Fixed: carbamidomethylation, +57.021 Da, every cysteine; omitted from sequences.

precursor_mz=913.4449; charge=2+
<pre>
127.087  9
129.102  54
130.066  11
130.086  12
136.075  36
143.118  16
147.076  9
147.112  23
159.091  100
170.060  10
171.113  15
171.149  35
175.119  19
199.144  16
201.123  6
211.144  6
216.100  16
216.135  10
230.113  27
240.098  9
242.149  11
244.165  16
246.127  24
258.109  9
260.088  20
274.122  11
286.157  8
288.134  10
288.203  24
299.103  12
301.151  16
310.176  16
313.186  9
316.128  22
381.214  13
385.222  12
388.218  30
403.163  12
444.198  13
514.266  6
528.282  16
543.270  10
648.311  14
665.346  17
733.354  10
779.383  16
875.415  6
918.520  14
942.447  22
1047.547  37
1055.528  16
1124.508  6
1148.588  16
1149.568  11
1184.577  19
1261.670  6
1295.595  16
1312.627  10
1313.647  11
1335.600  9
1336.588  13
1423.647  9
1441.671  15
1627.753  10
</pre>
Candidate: VVWEQELYNHFAYK
Confidence: 0.99
Also possible: none found
Modifications: none | Molecular formula: C88H120N20O23 | Precursor mass error: -4.5 ppm | Bonds covered: 12 of 13 | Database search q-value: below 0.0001 | Precursor neutral mass: 1824.875 Da | Residues the ladder does not order: none
Fragment assignments: 129.102 y1-18; 130.086 y1-17; 136.075 immonium Y; 147.112 y1; 159.091 immonium W; 171.149 a2; 199.144 b2; 230.113 EQ-28 internal; 240.098 EQ-18 internal; 258.109 EQ internal; 286.157 VW internal; 288.134 WE-28 internal; 310.176 y2; 316.128 WE internal; 381.214 y3; 385.222 b3; 514.266 b4; 528.282 y4; 648.311 y5-17; 665.346 y5; 779.383 y6; 942.447 y7; 1055.528 y8; 1184.577 y9; 1295.595 y10-17; 1312.627 y10; 1423.647 y11-18; 1441.671 y11; 1627.753 y12

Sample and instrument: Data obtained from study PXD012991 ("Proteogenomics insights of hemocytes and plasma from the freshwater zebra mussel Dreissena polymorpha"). Sampled organism(s): Dreissena polymorpha. enzyme=trypsin. The instrument in this experiment was Q Exactive.